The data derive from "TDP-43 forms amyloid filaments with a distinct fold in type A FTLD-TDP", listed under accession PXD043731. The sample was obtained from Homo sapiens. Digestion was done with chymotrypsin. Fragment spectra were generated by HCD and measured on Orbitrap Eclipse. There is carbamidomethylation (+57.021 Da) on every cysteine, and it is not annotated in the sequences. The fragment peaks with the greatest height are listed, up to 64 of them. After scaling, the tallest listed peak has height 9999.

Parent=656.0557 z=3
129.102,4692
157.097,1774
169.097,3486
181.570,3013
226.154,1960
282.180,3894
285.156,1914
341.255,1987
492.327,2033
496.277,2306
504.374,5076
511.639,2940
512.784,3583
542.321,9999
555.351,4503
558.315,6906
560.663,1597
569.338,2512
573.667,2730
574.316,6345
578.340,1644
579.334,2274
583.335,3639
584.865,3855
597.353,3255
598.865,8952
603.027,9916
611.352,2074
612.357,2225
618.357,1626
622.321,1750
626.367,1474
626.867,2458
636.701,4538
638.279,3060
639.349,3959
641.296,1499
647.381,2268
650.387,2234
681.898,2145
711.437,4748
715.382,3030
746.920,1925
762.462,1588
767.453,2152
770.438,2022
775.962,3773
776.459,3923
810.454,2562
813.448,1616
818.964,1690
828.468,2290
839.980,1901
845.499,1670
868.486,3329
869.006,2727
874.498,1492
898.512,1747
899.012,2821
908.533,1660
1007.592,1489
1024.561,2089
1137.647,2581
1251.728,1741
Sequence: K(+42.05)GIVDCIVRIPKEQGVL
ID confidence: more likely than not
Also possible: none
Labelled peaks: y7 770.438 | y14^2 813.448 | y16^2 +GI 898.512 | b3 +K(+42.05)GI 341.255 | b5 +VD 555.351 | b6 +C 715.382 | b7 +I 828.468 | b9^2 +VR 542.321 | b10^2 +I 598.865 | b11^2 +P 647.381 | b12^2 +K 711.437 | b13^2 +E 775.962 | b14^2 +Q 839.980 | b15^2 +G 868.486 | b7-H2O 810.454 | b13-NH3^2 767.453 | precursor-NH3^3 650.387 | internal-QGV 285.156 | internal-PKEQGV 639.349 | b13^2 isotope 776.459 | y16^2 isotope 899.012